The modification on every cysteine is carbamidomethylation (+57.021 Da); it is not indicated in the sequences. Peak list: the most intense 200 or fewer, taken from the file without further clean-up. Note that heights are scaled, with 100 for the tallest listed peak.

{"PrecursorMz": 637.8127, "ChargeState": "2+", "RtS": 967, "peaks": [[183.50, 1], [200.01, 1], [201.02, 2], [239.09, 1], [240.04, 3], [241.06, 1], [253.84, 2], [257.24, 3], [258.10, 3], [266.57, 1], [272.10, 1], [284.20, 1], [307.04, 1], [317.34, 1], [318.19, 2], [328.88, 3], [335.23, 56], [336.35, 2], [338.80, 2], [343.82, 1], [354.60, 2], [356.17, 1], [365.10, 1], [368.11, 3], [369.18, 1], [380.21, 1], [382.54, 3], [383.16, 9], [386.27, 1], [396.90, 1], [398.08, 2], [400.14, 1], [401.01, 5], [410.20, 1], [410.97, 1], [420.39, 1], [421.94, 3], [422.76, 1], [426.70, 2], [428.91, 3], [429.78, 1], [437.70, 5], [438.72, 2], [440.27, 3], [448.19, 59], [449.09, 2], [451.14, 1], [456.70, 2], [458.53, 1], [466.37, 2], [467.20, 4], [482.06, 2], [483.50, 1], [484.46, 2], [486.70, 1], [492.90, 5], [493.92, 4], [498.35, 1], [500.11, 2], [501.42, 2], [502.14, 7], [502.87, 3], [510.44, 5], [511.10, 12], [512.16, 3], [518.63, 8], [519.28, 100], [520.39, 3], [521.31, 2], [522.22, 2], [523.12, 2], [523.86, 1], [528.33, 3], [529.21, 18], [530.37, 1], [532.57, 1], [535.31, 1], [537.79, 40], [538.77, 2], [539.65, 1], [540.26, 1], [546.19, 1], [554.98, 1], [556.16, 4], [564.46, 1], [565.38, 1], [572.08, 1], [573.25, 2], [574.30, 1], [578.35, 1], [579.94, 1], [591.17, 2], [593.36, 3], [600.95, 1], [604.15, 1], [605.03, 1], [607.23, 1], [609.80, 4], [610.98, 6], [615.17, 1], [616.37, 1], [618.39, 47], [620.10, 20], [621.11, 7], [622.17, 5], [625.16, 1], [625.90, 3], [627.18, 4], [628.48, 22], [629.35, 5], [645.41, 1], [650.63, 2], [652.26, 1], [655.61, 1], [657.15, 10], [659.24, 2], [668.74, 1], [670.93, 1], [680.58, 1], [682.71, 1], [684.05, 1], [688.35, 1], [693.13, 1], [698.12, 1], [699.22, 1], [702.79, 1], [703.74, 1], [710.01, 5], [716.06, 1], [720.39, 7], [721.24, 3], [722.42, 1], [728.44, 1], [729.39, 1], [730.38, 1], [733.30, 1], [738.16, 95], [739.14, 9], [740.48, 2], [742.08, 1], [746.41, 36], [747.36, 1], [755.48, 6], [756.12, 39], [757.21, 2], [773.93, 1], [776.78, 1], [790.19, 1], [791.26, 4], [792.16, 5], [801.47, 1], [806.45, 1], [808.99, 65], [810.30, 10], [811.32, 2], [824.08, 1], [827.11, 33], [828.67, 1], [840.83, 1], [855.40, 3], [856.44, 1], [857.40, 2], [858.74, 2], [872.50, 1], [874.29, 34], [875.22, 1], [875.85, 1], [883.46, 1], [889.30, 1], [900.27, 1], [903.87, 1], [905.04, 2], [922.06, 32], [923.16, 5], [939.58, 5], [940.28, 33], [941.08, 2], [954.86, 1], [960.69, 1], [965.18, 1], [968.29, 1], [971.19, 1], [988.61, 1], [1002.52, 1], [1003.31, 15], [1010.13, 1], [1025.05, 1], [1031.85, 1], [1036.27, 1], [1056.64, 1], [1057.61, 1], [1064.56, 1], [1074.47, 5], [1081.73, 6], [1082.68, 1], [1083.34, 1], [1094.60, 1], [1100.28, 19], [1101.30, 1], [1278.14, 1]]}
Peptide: EAAEQQVALCR - 0.99
Chemical formula: C51H87N17O19S | Calculated monoisotopic mass: 1273.6085 Da | Error: +1.9 ppm | Intensity explained: 64% | Backbone bonds with an ion: 10 of 10 | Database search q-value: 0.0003 | Protein match: Tetratricopeptide repeat protein (Amuc_1443, B2UKZ2) | Position in protein: 322-332 | Protein's organism: Akkermansia muciniphila | Precursor neutral mass: 1273.611 Da | Order taken from the database: none
Identified fragments: 201.02 b2 | 335.23 y2 | 383.16 b4-H2O | 401.01 b4 | 437.70 y7++ | 448.19 y3 | 449.09 y3 isotope | 511.10 b5-H2O | 519.28 y4 | 520.39 y4 isotope | 529.21 b5 | 530.37 b5 isotope | 537.79 y9++ | 573.25 y10++ | 618.39 y5 | 628.48 parent-H2O++ | 657.15 b6 | 738.16 b7-H2O | 739.14 b7-H2O isotope | 746.41 y6 | 747.36 y6 isotope | 756.12 b7 | 757.21 b7 isotope | 810.30 b8-NH3 | 811.32 b8-NH3 isotope | 827.11 b8 | 857.40 y7-NH3 | 874.29 y7 | 875.22 y7 isotope | 940.28 b9 | 1003.31 y8 | 1074.47 y9 | 1100.28 b10 | 1101.30 b10 isotope

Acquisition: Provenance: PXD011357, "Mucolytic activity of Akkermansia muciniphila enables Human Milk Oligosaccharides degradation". The sample analysed here came from Akkermansia muciniphila ATCC BAA-835. Sample conditions: strain: Muc T (ATCC BAA-835); material: cells; genotype: wild type; medium: basal medium with 0.5% purified mucin; time: 15 h. The digest was prepared with trypsin. Run on LTQ Orbitrap, fragmented with CID. MS2 resolution: low (0.5 m/z tolerance).